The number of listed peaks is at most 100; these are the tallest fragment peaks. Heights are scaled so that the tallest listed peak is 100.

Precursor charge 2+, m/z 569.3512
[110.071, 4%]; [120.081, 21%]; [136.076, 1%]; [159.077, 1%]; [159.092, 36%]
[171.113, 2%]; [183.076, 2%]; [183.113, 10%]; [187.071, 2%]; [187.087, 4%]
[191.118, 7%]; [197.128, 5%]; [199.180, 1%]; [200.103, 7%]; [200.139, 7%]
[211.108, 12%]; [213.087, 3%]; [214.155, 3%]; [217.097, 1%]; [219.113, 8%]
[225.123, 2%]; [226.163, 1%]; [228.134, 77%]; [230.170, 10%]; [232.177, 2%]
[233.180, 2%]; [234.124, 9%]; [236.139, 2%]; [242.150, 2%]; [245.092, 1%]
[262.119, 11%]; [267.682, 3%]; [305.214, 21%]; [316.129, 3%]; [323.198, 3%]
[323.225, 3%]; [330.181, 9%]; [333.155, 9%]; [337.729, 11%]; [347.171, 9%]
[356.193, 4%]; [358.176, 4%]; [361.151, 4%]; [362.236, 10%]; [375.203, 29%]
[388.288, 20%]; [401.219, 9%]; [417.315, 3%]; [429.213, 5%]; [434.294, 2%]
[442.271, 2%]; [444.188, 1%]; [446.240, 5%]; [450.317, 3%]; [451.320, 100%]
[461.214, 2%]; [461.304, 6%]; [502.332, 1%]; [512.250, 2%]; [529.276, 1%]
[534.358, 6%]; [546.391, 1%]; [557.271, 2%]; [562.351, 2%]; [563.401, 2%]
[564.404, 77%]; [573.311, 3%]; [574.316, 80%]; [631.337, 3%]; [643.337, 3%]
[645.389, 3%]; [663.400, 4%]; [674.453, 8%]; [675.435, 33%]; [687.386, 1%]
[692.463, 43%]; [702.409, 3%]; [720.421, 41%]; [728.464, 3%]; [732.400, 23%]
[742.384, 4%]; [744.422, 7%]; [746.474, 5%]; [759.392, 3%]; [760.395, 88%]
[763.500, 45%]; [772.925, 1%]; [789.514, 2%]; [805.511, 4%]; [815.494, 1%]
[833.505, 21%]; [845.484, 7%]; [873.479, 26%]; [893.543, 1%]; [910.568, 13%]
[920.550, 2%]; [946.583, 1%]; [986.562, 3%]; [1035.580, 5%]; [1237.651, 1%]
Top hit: LNFAQLK(+304.21) (very high)
Theoretical neutral mass: 1136.6878 Da | Bonds covered: 5 of 6 | Neutral mass: 1136.688 Da | Order not shown by the fragments: L1-N2
Annotated peaks: 451.320 -> y1 | 564.404 -> y2 | 692.463 -> y3 | 763.500 -> y4 | 910.568 -> y5 | 228.134 -> b2 | 375.203 -> b3 | 446.240 -> b4 | 687.386 -> b6 | 434.294 -> y1-NH3 | 546.391 -> y2-H2O | 674.453 -> y3-H2O | 675.435 -> y3-NH3 | 746.474 -> y4-NH3 | 893.543 -> y5-NH3 | 211.108 -> b2-NH3 | 358.176 -> b3-NH3 | 429.213 -> b4-NH3 | 557.271 -> b5-NH3 | 200.139 -> a2 | 191.118 -> int(FA-CO) | 200.103 -> int(AQ) | 214.155 -> int(QL-CO) | 219.113 -> int(FA) | 234.124 -> int(NF-CO) | 242.150 -> int(QL) | 262.119 -> int(NF) | 333.155 -> int(NFA) | 347.171 -> int(FAQ) | 461.214 -> int(NFAQ) | 120.081 -> imm. F | 305.214 -> cleaved tag

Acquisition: Species of origin: Rattus norvegicus. Sample details: material: hippocampus; time: young adult (8 weeks old at start); tmt mix: ethanol gavage and water gavage rats; fraction: 9. Protein digestion was performed with trypsin. Analysis was carried out on Q Exactive HF.